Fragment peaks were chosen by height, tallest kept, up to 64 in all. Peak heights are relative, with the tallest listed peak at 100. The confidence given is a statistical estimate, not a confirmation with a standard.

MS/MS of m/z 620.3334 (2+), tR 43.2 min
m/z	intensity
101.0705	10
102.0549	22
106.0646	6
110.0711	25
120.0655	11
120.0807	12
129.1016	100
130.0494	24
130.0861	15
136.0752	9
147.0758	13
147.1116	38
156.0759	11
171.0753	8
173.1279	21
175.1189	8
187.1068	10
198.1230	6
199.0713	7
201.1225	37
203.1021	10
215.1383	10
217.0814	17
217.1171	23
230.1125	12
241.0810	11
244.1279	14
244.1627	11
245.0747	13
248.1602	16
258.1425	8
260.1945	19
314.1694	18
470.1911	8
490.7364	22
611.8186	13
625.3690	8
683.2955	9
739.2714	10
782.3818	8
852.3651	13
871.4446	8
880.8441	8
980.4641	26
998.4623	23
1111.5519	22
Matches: {"KLEDELHDLK": "98%"}
PTMs: none
Molecular formula: C54H90N14O19
Precursor mass error: +1.3 ppm
Matched intensity: 44%
Cleavages seen: 5 of 9
Protein: Transcription elongation factor GreA (greA_1, A0ABZ0U6V8)
Residues: 15-24
Organism: Blautia producta
Ion assignments: 129.1016: y1-H2O, 147.1116: y1, 980.4641: b8, 110.0711: imm. H, 998.4623: y8, 490.7364: b8++, 102.0549: imm. E, 1111.5519: y9, 260.1945: y2, 130.0861: y1-NH3, 611.8186: precursor-NH3++, 625.3690: y5

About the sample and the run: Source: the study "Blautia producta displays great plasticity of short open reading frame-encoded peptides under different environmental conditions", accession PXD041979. Sample from Blautia producta ATCC 27340 = DSM 2950. Experimental condition: strain: DSM 2950; genome: CP039126; material: cells; time: exponential phase; medium: YCFA; extract: low-molecular-weight fraction, basic depletion (ACN/TEAB). The sample was digested using trypsin. How were the ions fragmented? By HCD.